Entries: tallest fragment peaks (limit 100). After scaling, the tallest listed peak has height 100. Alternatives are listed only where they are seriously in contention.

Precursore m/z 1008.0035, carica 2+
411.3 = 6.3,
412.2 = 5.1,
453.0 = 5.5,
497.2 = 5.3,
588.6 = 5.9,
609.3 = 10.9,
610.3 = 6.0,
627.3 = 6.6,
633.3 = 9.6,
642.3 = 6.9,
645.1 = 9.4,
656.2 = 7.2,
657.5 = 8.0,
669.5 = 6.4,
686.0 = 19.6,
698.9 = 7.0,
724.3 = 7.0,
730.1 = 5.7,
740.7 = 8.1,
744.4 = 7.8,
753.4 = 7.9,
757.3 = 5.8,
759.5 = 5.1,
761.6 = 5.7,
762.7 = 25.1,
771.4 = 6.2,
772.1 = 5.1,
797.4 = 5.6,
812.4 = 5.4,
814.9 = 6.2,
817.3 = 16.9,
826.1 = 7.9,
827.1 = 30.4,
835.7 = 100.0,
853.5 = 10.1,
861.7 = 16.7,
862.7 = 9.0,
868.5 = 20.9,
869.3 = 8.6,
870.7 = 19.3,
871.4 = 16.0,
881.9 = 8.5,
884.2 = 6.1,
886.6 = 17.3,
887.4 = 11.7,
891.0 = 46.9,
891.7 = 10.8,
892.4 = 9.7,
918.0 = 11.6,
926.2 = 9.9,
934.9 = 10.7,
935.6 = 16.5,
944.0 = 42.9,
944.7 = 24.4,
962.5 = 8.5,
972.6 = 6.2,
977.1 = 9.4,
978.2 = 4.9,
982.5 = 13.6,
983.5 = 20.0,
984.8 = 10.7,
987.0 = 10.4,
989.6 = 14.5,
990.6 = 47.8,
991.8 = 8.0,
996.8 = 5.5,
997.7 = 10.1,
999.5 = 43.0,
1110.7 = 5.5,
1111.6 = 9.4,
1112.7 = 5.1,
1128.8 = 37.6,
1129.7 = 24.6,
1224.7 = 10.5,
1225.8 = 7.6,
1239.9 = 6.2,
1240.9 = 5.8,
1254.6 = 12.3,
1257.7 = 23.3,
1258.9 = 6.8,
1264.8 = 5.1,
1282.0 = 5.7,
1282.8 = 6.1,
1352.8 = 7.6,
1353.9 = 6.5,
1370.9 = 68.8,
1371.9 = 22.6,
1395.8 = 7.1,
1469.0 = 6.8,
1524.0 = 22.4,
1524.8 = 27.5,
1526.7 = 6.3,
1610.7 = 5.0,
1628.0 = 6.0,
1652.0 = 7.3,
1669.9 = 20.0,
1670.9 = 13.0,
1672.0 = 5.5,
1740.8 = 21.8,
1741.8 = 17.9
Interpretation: GC[Carbamidomethyl]QPSDIENPRGSQTIKK (confident, 99%)
Chemical formula: C82H139N27O30S
Error: +1.1 ppm
Cleavages seen: 7 of 17
From protein: Integrin beta-1 (Itgb1, P09055)
Position in protein: 74-91
Organism: Mus musculus
Observed mass: 2013.992 Da
Order not fixed by the main ion series: G1-Q3, P4-D6, N9-R11, G12-Q14, T15-I16
Assignments:
ion	m/z
b6-H2O	627.3
b6	645.1
y12++	686.0
y7	761.6
y15++	835.7
b8	887.4
y9-NH3	997.7
y10-H2O	1110.7
y10-NH3	1111.6
y10-NH3 M+1	1112.7
y10	1128.8
y10 M+1	1129.7
b11	1254.6
y11	1257.7
y12-H2O	1352.8
y12	1370.9
y12 M+1	1371.9
b14	1526.7
b15-NH3	1610.7
y15-H2O	1652.0
y15	1669.9
y15 M+1	1670.9
b16	1740.8
b16 M+1	1741.8

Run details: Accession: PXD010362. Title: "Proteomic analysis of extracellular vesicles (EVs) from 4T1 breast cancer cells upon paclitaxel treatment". This one is from Mus musculus. Conditions of this sample: strain: 4T1; material: extracellular vesicles; treatment: paclitaxel; time: 72 h; medium: EV-depleted medium with 5% FBS. Instrument: LTQ Orbitrap Elite. Fragments were measured at unit resolution, so match them within 0.5 m/z.